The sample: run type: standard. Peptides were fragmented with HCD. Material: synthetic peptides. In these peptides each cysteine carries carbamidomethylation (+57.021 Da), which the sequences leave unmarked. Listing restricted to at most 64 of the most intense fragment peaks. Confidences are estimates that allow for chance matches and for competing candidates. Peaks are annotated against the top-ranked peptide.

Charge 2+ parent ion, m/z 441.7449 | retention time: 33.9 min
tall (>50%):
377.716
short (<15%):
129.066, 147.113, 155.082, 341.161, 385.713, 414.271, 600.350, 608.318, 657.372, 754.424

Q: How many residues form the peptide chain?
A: 9 residues.

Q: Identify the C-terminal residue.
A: The residue is lysine (K).

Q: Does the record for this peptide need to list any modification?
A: No, none to report.

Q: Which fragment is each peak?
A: 377.716 is y7^2 | 754.424 is y7 | 657.372 is y6 | 414.271 is y4 | 129.066 is b2 | 600.350 is y5 | 341.161 is internal PGW | 155.082 is internal PG | 608.318 is internal PGWPGL | 147.113 is y1

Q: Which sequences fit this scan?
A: GAPGWPGLK 0.99

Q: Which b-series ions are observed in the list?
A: b2.

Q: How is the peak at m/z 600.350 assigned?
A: Ion: y5. m/z: 600.350. Corresponds to the last 5 residues (WPGLK), charge 1+.